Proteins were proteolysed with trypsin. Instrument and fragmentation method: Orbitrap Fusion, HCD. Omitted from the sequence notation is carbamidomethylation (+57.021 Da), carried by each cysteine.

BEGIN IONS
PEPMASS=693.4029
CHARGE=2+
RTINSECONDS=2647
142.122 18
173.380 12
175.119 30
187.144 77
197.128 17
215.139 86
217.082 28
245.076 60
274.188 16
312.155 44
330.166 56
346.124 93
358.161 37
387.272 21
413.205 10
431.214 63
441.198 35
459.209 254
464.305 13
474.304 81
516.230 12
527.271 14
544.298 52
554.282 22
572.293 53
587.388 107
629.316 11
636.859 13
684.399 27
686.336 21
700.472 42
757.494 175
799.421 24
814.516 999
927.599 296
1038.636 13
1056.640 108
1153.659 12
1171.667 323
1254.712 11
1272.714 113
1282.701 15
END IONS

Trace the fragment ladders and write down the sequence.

In neutral form, the 2+ precursor at m/z 693.4029 has a mass of 1384.791 Da.

y ions, from the C-terminus, starting at water plus a proton (19.018):
y1 175.119: +156.101 = R
y2 274.188: +99.069 = V
y3 387.272: +113.084 = L/I
y4 474.304: +87.032 = S
y5 587.388: +113.084 = L/I
y6 700.472: +113.084 = L/I
y7 757.494: +57.022 = G
y8 814.516: +57.022 = G
y9 927.599: +113.083 = L/I
y10 1056.640: +129.041 = E
y11 1171.667: +115.027 = D
y12 1272.714: +101.047 = T
Whole peptide (MH+) minus the last y ion: 113.08 = L/I

The b ions, taken from the N-terminus, build up from a proton (1.007):
b2 215.139: +214.132 = possibly L/I + T (order not shown)
b3 330.166: +115.027 = D
b4 459.209: +129.043 = E
b5 572.293: +113.084 = L/I
b6 629.316: +57.023 = G
b7 686.336: +57.020 = G
b8 799.421: +113.085 = L/I

Sequence matched: ITDEIGGLLSLVR (theoretical mass 1384.793 Da). Caveat: nothing in these steps tells L from I.

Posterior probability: 99%
Ion assignments: y1 +R (175.12) | y2 +V (274.19) | y3 +L (387.27) | y4 +S (474.30) | y5 +L (587.39) | y6 +L (700.47) | y7 +G (757.49) | y8 +G (814.52) | y9 +I (927.60) | y9++ (464.31) | y10 +E (1056.64) | y11 +D (1171.67) | y12 +T (1272.71) | y12++ (636.86) | b2 +IT (215.14) | b3 +D (330.17) | b4 +E (459.21) | b5 +I (572.29) | b6 +G (629.32) | b7 +G (686.34) | b8 +L (799.42) | y10-H2O (1038.64) | y11-H2O (1153.66) | y12-H2O (1254.71) | b2-H2O (197.13) | b3-H2O (312.16) | b4-H2O (441.20) | b5-H2O (554.28) | a2 (187.14) | a4 (431.21) | a5 (544.30) | precursor-H2O++ (684.40) | int TD (217.08) | int DE (245.08) | int TDE (346.12) | int DEI (358.16)